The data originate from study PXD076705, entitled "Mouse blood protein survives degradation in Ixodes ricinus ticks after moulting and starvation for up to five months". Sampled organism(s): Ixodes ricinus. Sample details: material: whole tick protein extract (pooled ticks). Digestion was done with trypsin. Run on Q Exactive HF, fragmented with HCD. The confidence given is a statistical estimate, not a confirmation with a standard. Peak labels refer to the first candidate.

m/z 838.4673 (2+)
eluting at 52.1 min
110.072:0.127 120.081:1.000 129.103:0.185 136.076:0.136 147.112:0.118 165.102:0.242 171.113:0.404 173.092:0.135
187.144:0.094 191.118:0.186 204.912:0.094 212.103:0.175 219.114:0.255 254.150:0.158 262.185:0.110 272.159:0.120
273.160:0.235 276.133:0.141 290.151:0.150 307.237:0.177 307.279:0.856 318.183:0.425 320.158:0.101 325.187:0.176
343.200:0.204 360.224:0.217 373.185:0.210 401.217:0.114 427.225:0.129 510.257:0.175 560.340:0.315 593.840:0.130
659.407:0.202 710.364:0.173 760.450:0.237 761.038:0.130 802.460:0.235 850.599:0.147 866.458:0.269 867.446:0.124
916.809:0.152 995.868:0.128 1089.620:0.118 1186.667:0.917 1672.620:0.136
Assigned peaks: 147.11 [y1], 360.22 [y3], 560.34 [y5], 659.41 [y6], 760.45 [y7], 1089.62 [y10], 1186.67 [y11], 593.84 [y11++], 171.11 [b2], 318.18 [b3], 129.10 [y1-H2O], 343.20 [y3-NH3], 173.09 [internal AT], 191.12 [internal AF-CO], 219.11 [internal AF], 290.15 [internal AFA], 320.16 [internal FAT], 120.08 [imm F]
Ranking:
- VAFATPTDLTVTVNVK | 99%
Mods: none; Formula: C76H126N18O24; Calculated mass: 1674.9192 Da; Precursor error: +0.5 ppm; Share of listed intensity explained: 52%; Bonds covered: 9 of 15; Neutral mass: 1674.920 Da; Order not fixed by the main ion series: V1-A2, A4-T5, T7-L9, T12-V13, N14-V15